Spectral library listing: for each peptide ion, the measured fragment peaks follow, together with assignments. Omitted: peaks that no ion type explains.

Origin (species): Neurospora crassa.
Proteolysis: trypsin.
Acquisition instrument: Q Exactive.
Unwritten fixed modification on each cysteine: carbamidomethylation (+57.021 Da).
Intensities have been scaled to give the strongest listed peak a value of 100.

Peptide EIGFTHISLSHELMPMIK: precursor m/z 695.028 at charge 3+
102.06	20	a1
104.05	13	imm. M
110.07	91	imm. H
120.08	77	imm. F
129.10	49	y1-H2O
130.09	33	y1-NH3
147.11	44	y1
173.13	22	int. IS-CO
201.11	13	int. MP-CO
201.12	18	int. IS
215.14	100	a2
223.16	9	int. HI-CO
225.12	17	b2-H2O
229.10	33	int. MP
239.12	15	int. TH
243.13	16	b2
251.15	9	int. HI
260.20	23	y2
300.16	10	b3
443.20	9	int. GFTH
488.29	53	y4
602.81	10	b11-H2O 2+
611.82	22	b11 2+
619.33	11	y5
676.34	10	b12 2+
723.88	24	b13-H2O 2+
780.41	11	b7-H2O
798.39	11	b14 2+
861.47	9	y7
1285.68	9	y11
P(correct): 0.99